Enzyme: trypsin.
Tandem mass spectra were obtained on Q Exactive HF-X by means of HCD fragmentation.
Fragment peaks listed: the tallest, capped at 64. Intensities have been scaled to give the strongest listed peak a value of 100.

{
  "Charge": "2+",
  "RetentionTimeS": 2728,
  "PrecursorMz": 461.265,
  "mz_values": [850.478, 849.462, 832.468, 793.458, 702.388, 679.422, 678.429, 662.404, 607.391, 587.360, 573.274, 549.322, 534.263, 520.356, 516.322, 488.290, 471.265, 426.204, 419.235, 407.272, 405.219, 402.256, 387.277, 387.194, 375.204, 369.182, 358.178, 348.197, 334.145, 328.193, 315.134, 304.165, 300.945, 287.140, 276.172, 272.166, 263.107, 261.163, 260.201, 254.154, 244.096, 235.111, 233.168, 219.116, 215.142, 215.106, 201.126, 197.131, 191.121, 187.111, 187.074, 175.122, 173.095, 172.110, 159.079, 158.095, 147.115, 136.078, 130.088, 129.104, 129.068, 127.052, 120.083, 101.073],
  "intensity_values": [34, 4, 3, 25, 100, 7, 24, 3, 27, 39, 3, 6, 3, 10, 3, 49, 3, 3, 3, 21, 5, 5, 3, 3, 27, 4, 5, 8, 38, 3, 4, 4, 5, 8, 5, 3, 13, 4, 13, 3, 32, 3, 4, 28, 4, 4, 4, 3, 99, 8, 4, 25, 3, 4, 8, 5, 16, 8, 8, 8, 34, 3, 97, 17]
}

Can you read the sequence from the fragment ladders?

Precursor (2+) at m/z 461.265: neutral mass 920.515 Da.

y series | from C-terminus | start H2O + H+ (19.018):
y1 147.115: +128.097 = K
y2 260.201: +113.086 = L/I
y3 407.272: +147.071 = F
y4 520.356: +113.084 = L/I
y5 607.391: +87.035 = S
y6 678.429: +71.038 = A
y7 793.458: +115.029 = D
y8 850.478: +57.020 = G
Last y ion to MH+: 71.04 = A

b fragments, read from the N-terminus, starting with one proton (1.007):
b? 129.068: +128.061 = perhaps Q, or A + G (order unknown)
b? 244.096: +115.028 = D
b? 315.134: +71.038 = A

The peptide in the match is AGDASIFLK, at 920.497 Da by calculation. The mass differences alone cannot distinguish L from I.

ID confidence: 99%
What each peak is:
immonium F: 120.083
b2: 129.068
y8: 850.478
b3: 244.096
y5: 607.391
y7: 793.458
y6: 678.429
y3: 407.272
a2: 101.073
y1: 147.115
y2: 260.201
y4: 520.356
int. SIF: 348.197
a4: 287.140
y1-H2O: 129.104
y1-NH3: 130.088
b4: 315.134
int. ASI-H2O: 254.154
int. ASIF: 419.235
int. DASI: 387.194
y8-H2O: 832.468
int. ASI: 272.166
Probably mixed in: AFDVLAER/2 at m/z 460.75, with y1 175.122, b2 219.116, y2 304.165, b3 334.145, y3 375.204, y4 488.290, y5 587.360, y6 702.388, y7 849.462